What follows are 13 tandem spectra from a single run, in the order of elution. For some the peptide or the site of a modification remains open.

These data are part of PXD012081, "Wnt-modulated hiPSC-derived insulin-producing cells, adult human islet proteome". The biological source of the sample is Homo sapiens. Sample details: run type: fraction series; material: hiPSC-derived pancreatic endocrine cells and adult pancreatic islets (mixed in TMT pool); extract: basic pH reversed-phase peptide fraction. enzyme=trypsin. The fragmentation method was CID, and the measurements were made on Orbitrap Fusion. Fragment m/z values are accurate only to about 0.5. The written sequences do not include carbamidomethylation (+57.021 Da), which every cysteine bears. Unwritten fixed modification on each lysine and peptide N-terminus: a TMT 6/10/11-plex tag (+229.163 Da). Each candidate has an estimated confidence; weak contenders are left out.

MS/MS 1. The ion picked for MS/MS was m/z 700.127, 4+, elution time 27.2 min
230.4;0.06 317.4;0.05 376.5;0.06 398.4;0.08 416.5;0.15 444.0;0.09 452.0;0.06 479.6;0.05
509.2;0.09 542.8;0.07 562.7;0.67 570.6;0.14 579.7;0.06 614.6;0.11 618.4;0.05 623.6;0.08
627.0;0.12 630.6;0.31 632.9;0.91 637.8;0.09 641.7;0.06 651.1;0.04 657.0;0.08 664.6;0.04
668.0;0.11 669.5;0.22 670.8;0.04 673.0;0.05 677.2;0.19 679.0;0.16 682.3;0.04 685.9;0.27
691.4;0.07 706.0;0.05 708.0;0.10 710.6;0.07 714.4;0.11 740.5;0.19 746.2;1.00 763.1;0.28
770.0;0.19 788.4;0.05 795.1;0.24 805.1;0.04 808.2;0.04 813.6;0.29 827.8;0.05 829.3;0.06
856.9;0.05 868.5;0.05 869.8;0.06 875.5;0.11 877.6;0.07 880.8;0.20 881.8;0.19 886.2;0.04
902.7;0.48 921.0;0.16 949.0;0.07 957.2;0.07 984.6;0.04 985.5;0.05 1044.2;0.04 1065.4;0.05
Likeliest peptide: SVPGVCGASQTHQKPQN(deam)GEK
Estimated confidence: 98%
Peak labels: y1 = 376.5, y3 = 562.7, y6 = 902.7, y6++ = 452.0, y7++ = 630.6, y10++ = 813.6, y11++ = 877.6, y12++ = 921.0, y12+++ = 614.6, y14++ = 985.5, y15++ = 1065.4, y18+++ = 795.1, b1 = 317.4, b2 = 416.5, b4 = 570.6, b5 = 669.5, b7++ = 444.0, b11++ = 637.8, b12++ = 706.0, b13++ = 770.0, b14+++ = 632.9, b16+++ = 708.0, b17+++ = 746.2, b2-H2O = 398.4

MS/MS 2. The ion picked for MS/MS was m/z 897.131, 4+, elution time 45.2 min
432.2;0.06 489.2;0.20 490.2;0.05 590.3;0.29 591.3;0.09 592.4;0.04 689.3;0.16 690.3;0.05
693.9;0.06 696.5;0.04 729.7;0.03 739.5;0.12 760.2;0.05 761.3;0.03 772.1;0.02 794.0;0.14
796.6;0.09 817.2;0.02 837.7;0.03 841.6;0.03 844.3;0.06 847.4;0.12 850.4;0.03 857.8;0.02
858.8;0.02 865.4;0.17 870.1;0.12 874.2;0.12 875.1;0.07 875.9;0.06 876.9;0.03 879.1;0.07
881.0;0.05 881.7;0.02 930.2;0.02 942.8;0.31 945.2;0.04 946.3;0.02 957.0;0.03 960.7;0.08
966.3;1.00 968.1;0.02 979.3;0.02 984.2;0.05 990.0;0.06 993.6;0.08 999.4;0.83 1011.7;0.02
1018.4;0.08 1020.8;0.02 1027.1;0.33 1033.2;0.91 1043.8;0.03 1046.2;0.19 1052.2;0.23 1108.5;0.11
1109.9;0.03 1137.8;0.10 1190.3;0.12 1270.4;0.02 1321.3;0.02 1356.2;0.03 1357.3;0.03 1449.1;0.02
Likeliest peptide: RQDSEDHSSDM(ox)FNYEEYCTANAVTGPCR at M+1
Estimated confidence: 98%
Peak labels: y3 = 432.2, y4 = 489.2, y5 = 590.3, y6 = 689.3, y7 = 760.2, y8 = 874.2, b10++ = 693.9, b15++ = 1043.8, b16++ = 1108.5, b16+++ = 739.5, b17++ = 1190.3, b17+++ = 794.0, b18+++ = 847.4, b20++ = 1356.2, b21+++ = 942.8, b22+++ = 966.3, b23+++ = 999.4, b24+++ = 1033.2, b25+++ = 1052.2, b27+++ = 1137.8, b6 or b22-NH3+++ = 960.7, y4 iso1 = 490.2, y5 iso1 = 591.3, y6 iso1 = 690.3, y7 iso1 = 761.3, y8 iso1 = 875.1

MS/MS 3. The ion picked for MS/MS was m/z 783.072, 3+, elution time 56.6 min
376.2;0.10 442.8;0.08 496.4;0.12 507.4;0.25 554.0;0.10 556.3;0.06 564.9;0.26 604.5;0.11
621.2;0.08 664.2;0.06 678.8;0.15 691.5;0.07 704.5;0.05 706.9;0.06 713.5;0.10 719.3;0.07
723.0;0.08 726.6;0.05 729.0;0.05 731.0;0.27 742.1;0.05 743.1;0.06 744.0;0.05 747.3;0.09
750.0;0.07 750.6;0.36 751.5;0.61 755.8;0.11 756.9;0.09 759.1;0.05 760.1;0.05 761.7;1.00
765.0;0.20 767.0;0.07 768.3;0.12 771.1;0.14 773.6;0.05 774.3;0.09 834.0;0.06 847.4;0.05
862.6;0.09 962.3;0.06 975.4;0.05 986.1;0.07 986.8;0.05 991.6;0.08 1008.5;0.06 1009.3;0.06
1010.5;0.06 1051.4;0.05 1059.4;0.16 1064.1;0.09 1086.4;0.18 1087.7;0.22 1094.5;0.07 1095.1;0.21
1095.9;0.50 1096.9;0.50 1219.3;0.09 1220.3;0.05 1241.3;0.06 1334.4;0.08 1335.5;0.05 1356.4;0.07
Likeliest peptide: TGLYNYYDDEKEK and a sodium ion in place of a proton (+21.982 Da), position not fixed by the fragments
Estimated confidence: 90%
Peak labels: y1 = 376.2, y3 = 862.6, y4 = 991.6, y4++ = 496.4, y5++ = 554.0, y12++ = 1009.3, b4 = 664.2, b8++ = 621.2, b9++ = 678.8

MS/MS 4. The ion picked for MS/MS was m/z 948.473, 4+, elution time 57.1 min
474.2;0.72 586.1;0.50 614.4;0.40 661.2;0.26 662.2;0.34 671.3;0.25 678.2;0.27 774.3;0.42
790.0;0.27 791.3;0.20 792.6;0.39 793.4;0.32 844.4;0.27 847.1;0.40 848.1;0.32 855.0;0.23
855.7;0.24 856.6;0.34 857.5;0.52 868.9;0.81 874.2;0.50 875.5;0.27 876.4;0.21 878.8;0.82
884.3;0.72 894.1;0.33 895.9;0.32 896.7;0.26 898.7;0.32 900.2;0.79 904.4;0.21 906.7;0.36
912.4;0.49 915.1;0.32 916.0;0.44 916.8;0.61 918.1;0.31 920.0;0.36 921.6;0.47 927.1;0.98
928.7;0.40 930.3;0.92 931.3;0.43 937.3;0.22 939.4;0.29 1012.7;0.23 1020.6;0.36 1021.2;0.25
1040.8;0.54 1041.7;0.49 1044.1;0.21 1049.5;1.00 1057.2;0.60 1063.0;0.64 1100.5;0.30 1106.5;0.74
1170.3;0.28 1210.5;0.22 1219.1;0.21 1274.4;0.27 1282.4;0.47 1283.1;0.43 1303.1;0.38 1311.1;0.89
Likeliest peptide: unassigned

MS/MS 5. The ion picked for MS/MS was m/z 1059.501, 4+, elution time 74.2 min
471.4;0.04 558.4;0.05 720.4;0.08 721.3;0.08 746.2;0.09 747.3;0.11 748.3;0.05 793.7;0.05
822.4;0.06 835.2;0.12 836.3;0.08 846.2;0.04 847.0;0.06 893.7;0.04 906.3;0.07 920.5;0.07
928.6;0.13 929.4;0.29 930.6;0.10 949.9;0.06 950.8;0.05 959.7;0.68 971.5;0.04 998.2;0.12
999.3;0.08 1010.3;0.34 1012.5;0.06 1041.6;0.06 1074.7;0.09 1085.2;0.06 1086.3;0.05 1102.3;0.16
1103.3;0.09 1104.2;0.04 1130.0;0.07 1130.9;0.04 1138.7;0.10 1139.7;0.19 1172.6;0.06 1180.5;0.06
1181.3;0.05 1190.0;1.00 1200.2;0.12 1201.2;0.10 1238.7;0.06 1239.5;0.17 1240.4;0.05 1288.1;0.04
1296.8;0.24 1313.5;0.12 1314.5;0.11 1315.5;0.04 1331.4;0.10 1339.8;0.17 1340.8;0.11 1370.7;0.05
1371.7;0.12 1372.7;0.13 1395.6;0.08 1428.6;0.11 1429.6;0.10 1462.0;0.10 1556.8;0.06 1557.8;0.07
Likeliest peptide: QISYNYSDLDQSNVTEETPEGEEHHPVADTENK at M+1
Estimated confidence: 85%
Other candidates: anything else (15%)
Peak labels: y4 = 720.4, y6 = 906.3, y8 = 1102.3, y9 = 1239.5, y13++ = 846.2, y15++ = 959.7, y16++ = 1010.3, y17++ = 1074.7, y18++ = 1138.7, y19++ = 1190.0, y22++ = 1339.8, b4 = 721.3, b6 = 998.2, b7 = 1085.2, b9 = 1313.5, b10 = 1428.6, y18-H2O++ = 1130.0, y19-H2O++ = 1180.5, y5 or b5 = 835.2, b6 iso1 = 999.3, b7 iso1 = 1086.3, y8 iso1 = 1103.3, y9 iso1 = 1240.4, b9 iso1 = 1314.5

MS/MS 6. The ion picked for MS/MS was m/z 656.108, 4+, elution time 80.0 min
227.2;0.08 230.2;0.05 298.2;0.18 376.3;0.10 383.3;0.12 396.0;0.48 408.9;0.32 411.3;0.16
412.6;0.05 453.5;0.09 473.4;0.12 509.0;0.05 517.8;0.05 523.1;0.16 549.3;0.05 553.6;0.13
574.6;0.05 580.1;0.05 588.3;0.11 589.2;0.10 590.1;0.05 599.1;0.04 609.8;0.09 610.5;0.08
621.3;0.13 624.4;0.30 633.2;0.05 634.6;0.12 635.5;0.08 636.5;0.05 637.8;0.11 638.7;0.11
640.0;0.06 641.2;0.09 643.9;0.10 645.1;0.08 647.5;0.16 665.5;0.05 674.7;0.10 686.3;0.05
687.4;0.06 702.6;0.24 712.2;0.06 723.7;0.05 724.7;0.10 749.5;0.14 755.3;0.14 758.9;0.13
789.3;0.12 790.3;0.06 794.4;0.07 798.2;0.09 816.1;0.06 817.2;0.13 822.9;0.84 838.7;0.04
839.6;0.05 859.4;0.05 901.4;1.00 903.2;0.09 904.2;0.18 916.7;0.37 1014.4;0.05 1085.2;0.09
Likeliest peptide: EERGDEVMVELAEN(deam)GKK
Estimated confidence: 95%
Peak labels: y1 = 376.3, y3++ = 396.0, y4++ = 453.5, y5++ = 517.8, y8++ = 674.7, y10++ = 789.3, y13+++ = 641.2, y15+++ = 712.2, y16+++ = 755.3, b5++ = 408.9, b6++ = 473.4, b7++ = 523.1, b8++ = 588.3, b9++ = 637.8, b10++ = 702.6, b11++ = 758.9, b12++ = 794.4, b14++ = 916.7, y8-H2O++ = 665.5

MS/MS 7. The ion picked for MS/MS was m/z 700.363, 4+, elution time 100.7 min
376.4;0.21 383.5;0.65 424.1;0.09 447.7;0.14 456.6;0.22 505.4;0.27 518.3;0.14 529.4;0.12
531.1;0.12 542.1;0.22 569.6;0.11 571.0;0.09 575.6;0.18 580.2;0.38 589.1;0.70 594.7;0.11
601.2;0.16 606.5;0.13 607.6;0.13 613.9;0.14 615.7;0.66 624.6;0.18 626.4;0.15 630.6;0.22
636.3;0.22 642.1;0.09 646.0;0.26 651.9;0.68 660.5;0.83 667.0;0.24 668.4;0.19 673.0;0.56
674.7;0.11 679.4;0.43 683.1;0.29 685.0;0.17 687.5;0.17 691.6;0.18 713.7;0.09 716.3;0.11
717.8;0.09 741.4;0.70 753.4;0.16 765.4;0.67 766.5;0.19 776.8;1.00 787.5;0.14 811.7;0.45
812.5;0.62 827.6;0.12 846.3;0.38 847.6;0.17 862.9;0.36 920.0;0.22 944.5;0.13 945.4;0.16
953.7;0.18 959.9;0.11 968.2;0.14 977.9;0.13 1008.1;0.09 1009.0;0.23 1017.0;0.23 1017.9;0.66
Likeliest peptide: LGEMWNNTAADDKQ(deam)PYEK
Estimated confidence: 70%
Other candidates: LGEMWNN(deam)TAADDKQPYEK (10%); anything else (20%)
Peak labels for the leading candidate: y1 = 376.4, y2 = 505.4, y3 = 668.4, y4 = 765.4, y8++ = 741.4, y9++ = 776.8, y10++ = 812.5, y11++ = 862.9, y12++ = 920.0, y13+++ = 651.9, b3 = 529.4, b4 = 660.5, b5 = 846.3, b14++ = 1017.9, y4 iso1 = 766.5

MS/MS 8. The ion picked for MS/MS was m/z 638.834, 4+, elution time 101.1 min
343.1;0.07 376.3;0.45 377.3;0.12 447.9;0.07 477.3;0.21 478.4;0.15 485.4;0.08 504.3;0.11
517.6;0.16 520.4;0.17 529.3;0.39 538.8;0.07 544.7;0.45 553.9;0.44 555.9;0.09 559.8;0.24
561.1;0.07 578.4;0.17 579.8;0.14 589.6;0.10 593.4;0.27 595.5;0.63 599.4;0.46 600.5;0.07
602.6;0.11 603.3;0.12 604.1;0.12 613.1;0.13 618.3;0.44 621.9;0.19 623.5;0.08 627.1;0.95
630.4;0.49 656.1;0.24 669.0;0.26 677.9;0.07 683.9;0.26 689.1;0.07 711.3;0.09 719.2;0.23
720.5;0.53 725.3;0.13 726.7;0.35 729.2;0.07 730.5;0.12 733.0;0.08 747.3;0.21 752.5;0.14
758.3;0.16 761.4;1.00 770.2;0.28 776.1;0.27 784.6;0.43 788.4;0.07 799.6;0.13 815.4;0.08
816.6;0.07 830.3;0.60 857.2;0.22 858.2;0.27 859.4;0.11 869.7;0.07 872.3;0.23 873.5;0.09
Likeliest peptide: LAASGEGGLQELSGHFENQK plus a sodium ion in place of a proton (+21.982 Da), site not determined
Estimated confidence: 90%
Peak labels: y1 = 376.3, y2 = 504.3, y3 = 618.3, y4 = 747.3, y5++ = 447.9, y10++ = 720.5, y11++ = 784.6, y12+++ = 561.1, y13++ = 869.7, b1 = 343.1, b3 = 485.4, b6 = 758.3, b7 = 815.4, b8 = 872.3, b13++ = 733.0, b14++ = 761.4, b15++ = 830.3, y4-H2O = 729.2, y1 iso1 = 377.3

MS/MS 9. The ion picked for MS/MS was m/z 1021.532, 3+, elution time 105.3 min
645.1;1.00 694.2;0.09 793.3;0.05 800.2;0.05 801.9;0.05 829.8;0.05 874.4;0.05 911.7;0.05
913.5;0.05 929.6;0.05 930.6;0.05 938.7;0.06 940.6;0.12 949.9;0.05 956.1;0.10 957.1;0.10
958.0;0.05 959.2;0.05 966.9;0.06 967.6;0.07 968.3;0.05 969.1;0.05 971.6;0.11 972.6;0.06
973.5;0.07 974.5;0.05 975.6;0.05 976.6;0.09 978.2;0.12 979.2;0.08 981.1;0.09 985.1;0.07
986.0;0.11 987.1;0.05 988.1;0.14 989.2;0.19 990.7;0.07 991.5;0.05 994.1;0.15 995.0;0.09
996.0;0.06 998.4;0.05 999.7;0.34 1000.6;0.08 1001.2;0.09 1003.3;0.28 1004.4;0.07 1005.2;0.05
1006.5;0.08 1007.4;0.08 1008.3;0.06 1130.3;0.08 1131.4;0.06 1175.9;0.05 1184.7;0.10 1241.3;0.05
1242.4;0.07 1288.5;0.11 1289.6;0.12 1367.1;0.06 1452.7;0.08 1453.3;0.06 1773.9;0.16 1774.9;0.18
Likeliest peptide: TTFDVYTESWAQDPSQENKK at M+1
Estimated confidence: 90%
Peak labels: y4 = 976.6, y7 = 1288.5, y7++ = 645.1, y10++ = 801.9, y12++ = 938.7, y13++ = 1003.3, y16++ = 1184.7, b4 = 694.2, b5 = 793.3, b6 = 956.1, b12++ = 829.8, b13 = 1773.9, y13-H2O++ = 994.1, b13 iso1 = 1774.9

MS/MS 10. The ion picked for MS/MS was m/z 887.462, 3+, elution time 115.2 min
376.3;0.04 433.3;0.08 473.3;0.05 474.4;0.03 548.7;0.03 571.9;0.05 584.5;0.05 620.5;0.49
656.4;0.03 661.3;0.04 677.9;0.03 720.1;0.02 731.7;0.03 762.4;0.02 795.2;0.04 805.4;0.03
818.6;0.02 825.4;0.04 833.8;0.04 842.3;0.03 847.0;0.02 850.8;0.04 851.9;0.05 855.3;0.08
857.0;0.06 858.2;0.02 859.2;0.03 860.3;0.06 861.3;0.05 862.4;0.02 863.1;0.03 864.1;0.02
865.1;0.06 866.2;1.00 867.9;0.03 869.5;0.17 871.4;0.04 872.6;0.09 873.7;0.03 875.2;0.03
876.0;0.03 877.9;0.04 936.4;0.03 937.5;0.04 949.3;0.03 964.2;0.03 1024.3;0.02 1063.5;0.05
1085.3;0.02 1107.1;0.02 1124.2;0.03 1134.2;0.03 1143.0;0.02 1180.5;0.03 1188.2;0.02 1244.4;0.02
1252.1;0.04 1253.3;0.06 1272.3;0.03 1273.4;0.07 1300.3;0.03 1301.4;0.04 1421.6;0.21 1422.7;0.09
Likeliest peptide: ALIERPSQN(deam)NIGIQTMECSLR
Estimated confidence: 35%
Other candidates: anything else (65%)
Peak labels: y6 = 795.2, y12 = 1421.6, y19++ = 1124.2, b4 = 656.4, b9++ = 620.5, b12++ = 762.4, b17++ = 1063.5, y12 iso1 = 1422.7

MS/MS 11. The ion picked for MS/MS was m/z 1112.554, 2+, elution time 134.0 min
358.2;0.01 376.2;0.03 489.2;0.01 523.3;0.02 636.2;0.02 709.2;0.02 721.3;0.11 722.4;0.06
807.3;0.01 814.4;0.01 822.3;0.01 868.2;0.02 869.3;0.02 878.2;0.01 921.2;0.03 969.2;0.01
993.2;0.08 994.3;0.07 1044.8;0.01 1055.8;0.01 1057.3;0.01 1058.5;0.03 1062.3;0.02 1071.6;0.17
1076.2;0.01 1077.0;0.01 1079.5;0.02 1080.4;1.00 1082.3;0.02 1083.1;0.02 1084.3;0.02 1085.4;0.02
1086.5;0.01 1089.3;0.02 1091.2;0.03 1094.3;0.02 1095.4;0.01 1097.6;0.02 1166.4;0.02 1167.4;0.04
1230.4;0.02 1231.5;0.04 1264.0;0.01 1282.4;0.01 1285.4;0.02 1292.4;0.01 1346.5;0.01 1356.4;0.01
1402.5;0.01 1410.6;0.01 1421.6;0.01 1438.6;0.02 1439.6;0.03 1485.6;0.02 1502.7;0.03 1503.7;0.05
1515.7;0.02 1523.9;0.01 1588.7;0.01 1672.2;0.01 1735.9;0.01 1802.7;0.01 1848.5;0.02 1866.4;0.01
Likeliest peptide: QMFGNADM(ox)N(deam)TFPTFK
Estimated confidence: 65%
Other candidates: QMFGNADM(ox)NTFPTFK at M+1 (25%)
Peak labels for the leading candidate: y1 = 376.2, y4 = 721.3, y8 = 1231.5, b7 = 993.2, b11 = 1503.7, y4 iso1 = 722.4

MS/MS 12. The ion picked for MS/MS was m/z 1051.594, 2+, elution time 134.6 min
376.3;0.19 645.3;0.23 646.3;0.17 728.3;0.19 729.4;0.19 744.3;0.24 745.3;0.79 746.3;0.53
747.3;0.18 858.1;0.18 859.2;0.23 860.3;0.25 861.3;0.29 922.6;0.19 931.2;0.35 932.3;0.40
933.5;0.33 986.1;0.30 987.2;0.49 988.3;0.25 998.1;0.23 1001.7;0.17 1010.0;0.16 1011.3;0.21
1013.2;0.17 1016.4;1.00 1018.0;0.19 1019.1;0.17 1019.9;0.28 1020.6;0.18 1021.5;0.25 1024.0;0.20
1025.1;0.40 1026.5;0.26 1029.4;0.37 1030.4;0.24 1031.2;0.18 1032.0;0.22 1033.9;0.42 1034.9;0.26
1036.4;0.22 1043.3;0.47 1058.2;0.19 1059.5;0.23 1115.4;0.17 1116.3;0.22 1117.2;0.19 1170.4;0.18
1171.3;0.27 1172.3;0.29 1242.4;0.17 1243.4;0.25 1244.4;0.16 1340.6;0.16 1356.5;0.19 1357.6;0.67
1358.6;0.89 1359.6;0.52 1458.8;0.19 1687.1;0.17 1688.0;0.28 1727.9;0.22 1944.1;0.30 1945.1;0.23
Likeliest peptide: WTQVN(deam)QAIADQLQK
Estimated confidence: 45%
Other candidates: WTQVNQAIADQLQK at M+1 (25%); WTQVNQ(deam)AIADQLQK (15%)
Peak labels for the leading candidate: y1 = 376.3, y4 = 745.3, y5 = 860.3, y6 = 931.2, y8 = 1115.4, y9 = 1243.4, y10 = 1358.6, b3 = 645.3, b4 = 744.3, b5 = 859.2, b6 = 987.2, b7 = 1058.2, b8 = 1171.3, b9 = 1242.4, b10 = 1357.6, y4-NH3 = 728.3, y10-H2O or b10-NH3 = 1340.6, prec-NH3++ = 1043.3, b6 iso1 = 988.3, y9 iso1 = 1244.4, y10 iso1 = 1359.6

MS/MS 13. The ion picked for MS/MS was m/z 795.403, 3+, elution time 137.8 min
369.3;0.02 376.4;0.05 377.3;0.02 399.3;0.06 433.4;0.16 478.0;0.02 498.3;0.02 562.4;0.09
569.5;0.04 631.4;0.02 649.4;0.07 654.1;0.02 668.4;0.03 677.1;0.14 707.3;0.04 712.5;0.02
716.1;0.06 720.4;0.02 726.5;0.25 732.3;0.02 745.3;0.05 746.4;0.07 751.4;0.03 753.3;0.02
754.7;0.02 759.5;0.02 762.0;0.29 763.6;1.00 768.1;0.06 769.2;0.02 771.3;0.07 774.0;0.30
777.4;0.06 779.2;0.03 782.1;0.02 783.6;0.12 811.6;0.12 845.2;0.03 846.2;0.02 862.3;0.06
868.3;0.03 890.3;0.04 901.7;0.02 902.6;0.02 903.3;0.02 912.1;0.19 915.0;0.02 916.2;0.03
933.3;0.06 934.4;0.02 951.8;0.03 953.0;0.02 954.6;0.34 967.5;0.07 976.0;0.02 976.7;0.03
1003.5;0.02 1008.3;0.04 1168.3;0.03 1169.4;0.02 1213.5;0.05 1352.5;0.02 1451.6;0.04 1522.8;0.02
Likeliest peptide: N(deam)GQFNYPWDVAVNSEGK
Estimated confidence: 85%
Other candidates: NGQFN(deam)YPWDVAVNSEGK (10%)
Peak labels for the leading candidate: y1 = 376.4, y2 = 433.4, y3 = 562.4, y4 = 649.4, y5 = 763.6, y11++ = 716.1, b6 = 954.6, b9 = 1352.5, b9++ = 677.1, b10 = 1451.6, b10++ = 726.5, b11 = 1522.8, b11++ = 762.0, b12++ = 811.6, b14++ = 912.1, b15++ = 976.7, y4-H2O = 631.4